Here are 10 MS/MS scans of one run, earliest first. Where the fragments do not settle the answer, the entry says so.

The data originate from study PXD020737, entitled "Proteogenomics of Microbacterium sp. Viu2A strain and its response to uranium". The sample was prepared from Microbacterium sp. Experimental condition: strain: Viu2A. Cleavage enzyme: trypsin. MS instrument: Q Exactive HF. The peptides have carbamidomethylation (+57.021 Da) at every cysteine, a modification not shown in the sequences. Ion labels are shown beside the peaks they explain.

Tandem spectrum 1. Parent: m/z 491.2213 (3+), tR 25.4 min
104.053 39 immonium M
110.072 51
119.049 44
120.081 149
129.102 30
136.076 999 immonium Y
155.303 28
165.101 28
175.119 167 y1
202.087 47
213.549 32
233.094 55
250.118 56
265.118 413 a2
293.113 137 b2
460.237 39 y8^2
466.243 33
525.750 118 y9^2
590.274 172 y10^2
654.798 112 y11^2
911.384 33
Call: YEEMASEAERTR
Confidence: very likely, 85%
Runners-up: YEEM[Oxidation]AAEAERTR - long shot, 5%
Different peptides fit this precursor.
Bond coverage: 5 of 11 | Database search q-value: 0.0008 | Protein match: Energy-dependent translational throttle protein EttA (ettA, A0ACD4B1E5) | Protein positions: 292-303

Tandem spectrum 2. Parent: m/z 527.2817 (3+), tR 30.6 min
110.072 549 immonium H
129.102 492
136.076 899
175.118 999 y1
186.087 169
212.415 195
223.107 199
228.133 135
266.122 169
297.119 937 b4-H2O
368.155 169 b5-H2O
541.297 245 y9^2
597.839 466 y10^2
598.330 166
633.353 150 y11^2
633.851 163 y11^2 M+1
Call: DAAGAIVALEHSRNR
Confidence: very likely, 90%
Runners-up: EGQAIGAHVTLRGDR - long shot, 5%
Different peptides fit this precursor.
Bond coverage: 4 of 14 | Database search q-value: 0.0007 | Protein match: Type IV secretion protein Rhs (RSA3_15680, A0A147F3R2) | Protein positions: 320-334

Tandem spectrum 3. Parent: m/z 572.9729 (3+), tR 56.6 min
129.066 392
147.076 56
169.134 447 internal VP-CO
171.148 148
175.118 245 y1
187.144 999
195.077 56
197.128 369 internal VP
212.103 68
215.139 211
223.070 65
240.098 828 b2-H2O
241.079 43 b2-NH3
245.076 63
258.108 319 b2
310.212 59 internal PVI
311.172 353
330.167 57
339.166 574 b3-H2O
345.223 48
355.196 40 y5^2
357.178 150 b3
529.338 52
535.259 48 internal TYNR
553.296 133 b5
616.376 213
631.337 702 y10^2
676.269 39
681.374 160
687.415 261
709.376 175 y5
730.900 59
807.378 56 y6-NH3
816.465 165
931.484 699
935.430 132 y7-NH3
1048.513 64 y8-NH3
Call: EQVVPVIQDTYNRR
Confidence: toss-up, 60%
Runners-up: EQVVPVLQDTYNRR - long shot, 25%
The I/L forms fit the peaks equally well.
Probably co-isolated: TLDEASALVAR, charge 2, m/z 573.31; its peaks: b2 215.139, b3 330.167, y3 345.223, y6 616.376, y7 687.415, y9 931.484

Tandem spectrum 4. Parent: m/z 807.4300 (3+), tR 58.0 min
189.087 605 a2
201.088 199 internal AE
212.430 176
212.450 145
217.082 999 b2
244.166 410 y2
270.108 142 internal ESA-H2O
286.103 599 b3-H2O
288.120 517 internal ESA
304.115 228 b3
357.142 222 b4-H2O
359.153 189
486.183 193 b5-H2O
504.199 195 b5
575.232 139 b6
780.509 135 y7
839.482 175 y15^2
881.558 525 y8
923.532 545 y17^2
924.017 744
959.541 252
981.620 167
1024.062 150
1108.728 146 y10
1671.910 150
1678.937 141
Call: SESAEAPAPVEEDKVTPLRGLPK
Confidence: very likely, 90%
Runners-up: none found
Bond coverage: 9 of 22 | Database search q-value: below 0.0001

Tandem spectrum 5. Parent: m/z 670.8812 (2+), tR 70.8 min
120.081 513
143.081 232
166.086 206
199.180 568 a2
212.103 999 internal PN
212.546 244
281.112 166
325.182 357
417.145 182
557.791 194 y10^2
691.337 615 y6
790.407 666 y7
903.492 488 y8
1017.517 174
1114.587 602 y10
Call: IIPNLVNVSSER
Confidence: very likely, 90%
Runners-up: none found
Bond coverage: 4 of 11 | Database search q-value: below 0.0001

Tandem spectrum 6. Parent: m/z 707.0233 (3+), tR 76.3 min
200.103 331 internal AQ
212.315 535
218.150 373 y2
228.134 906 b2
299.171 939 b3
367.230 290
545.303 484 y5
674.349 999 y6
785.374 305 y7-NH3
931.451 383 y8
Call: LNALTSSLSEATEQEAQQAK
Confidence: very likely, 90%
Runners-up: none found
Bond coverage: 6 of 19 | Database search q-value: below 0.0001

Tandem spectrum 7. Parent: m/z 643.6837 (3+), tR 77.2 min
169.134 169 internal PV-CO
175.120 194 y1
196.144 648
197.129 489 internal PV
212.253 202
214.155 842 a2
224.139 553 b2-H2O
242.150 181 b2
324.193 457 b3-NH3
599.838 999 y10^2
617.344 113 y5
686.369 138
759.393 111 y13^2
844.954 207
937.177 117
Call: QIVAFGDPVTQRPTPFR
Confidence: very likely, 90%
Runners-up: none found
Bond coverage: 5 of 16 | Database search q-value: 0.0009

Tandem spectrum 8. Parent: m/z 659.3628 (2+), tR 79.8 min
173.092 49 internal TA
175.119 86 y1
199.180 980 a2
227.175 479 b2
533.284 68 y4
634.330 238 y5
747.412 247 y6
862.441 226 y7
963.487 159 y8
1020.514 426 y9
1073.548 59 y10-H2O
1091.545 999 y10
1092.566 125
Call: LLAGTDITWTAR
Confidence: near certain, 99%
Runners-up: none found
Bond coverage: 8 of 11 | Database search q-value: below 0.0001

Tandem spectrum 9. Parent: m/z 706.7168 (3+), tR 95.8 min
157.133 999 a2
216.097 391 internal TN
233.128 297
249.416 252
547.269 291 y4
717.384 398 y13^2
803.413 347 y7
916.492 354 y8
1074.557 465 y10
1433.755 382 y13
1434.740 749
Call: ALTNATLPYVSAIAGKGWER
Confidence: very likely, 90%
Runners-up: none found
Bond coverage: 5 of 19 | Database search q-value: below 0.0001

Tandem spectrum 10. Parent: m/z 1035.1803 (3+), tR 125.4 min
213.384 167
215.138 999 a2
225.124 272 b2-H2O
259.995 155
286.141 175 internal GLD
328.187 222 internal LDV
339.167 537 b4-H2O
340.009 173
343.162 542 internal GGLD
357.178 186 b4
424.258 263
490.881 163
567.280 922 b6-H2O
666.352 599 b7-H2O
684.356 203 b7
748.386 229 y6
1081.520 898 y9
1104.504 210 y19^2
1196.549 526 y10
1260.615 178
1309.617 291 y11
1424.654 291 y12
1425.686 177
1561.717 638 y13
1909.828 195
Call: ELGGLDVLVLNAGYQHDIDGFETLETER
Confidence: very likely, 90%
Runners-up: none found
Bond coverage: 9 of 27 | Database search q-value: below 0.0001